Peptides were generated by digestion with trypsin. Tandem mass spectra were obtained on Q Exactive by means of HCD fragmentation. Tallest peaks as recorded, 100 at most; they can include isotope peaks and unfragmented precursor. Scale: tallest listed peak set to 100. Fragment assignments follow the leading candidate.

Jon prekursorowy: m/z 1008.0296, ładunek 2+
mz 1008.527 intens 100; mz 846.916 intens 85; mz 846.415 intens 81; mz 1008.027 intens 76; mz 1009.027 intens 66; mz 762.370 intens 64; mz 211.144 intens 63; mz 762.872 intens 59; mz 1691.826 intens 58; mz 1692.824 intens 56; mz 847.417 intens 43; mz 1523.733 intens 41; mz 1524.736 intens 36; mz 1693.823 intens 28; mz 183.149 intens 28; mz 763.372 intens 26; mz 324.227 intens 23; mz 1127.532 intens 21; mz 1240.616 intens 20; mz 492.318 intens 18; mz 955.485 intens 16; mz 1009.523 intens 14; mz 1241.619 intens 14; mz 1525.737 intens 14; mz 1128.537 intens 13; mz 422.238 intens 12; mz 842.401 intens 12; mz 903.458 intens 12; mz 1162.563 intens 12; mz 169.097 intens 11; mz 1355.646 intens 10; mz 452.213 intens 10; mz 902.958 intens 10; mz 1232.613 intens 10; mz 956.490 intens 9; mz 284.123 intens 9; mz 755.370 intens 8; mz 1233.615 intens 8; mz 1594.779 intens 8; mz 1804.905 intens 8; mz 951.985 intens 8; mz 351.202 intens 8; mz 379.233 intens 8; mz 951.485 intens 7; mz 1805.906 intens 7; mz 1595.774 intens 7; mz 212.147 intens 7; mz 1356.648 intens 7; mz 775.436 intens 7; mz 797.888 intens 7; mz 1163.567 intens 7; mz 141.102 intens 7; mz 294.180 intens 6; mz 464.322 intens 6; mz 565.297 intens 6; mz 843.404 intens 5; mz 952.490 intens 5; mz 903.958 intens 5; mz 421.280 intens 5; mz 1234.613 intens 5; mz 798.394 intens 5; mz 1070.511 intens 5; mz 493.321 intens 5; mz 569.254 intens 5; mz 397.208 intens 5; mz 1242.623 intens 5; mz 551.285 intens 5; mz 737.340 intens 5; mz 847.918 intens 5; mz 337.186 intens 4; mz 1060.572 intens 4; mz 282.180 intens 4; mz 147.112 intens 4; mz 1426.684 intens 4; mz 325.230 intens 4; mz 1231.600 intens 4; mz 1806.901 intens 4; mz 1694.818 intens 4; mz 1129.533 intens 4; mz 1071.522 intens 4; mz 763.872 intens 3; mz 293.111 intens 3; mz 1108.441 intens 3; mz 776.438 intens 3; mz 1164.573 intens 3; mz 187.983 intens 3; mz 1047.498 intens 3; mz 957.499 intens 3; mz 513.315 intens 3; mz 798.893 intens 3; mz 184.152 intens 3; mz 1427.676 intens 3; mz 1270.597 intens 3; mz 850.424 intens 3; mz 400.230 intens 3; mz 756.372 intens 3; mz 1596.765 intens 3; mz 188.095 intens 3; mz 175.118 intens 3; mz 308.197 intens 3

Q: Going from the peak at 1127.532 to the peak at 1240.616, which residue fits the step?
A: The spacing of 113.084 matches leucine or isoleucine (L/I), whose residue mass is 113.084.

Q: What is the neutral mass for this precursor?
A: Using (m/z − 1.00728) × 2, the mass is 2014.045 Da.

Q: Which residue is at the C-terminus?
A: That is lysine (K).

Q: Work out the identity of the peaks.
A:
141.102  internal PA-CO
147.112  y1
169.097  internal PA
183.149  a2
184.152  a2 iso1
211.144  b2
212.147  b2 iso1
282.180  internal IPA
284.123  internal PAD
294.180  y2
308.197  internal PIP
324.227  b3
325.230  b3 iso1
337.186  internal PAPA
351.202  y3
379.233  internal PIPA
397.208  internal PADL
421.280  b4
422.238  y4
452.213  internal PAPAD
464.322  a5
492.318  b5
493.321  b5 iso1
551.285  y5
565.297  internal PAPADL
569.254  internal PADLGD
755.370  y7
756.372  y7 iso1
762.370  y15^2
762.872  y15^2 iso1
763.372  y15^2 iso2
763.872  y15^2 iso3
775.436  b8
776.438  b8 iso1
797.888  y16^2
798.394  y16^2 iso1
798.893  y16^2 iso2
842.401  y8
843.404  y8 iso1
846.415  y17^2
846.916  y17^2 iso1
847.417  y17^2 iso2
847.918  y17^2 iso3
902.958  y18^2
903.458  y18^2 iso1
903.958  y18^2 iso2
951.485  y19^2
951.985  y19^2 iso1
952.490  y19^2 iso2
955.485  y9
956.490  y9 iso1
957.499  y9 iso2
1008.027  p^2
1008.527  p^2 iso1
1009.027  p^2 iso2
1009.523  p^2 iso3
1060.572  b11
1070.511  y10
1071.522  y10 iso1
1127.532  y11
1128.537  y11 iso1
1129.533  y11 iso2
1240.616  y12
1241.619  y12 iso1
1242.623  y12 iso2
1355.646  y13
1356.648  y13 iso1
1426.684  y14
1427.676  y14 iso1
1523.733  y15
1524.736  y15 iso1
1525.737  y15 iso2
1594.779  y16
1595.774  y16 iso1
1596.765  y16 iso2
1691.826  y17
1692.824  y17 iso1
1693.823  y17 iso2
1694.818  y17 iso3
1804.905  y18
1805.906  y18 iso1
1806.901  y18 iso2

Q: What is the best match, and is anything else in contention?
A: IPIPAPADLGDLSGFEAGFK
Confidence: firm
Other candidates: none close

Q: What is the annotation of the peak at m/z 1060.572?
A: The ion observed at m/z 1060.572 is b11. It represents the first 11 residues (IPIPAPADLGD), charge 1+.

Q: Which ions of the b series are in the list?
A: b2, b3, b4, b5, b8 and b11.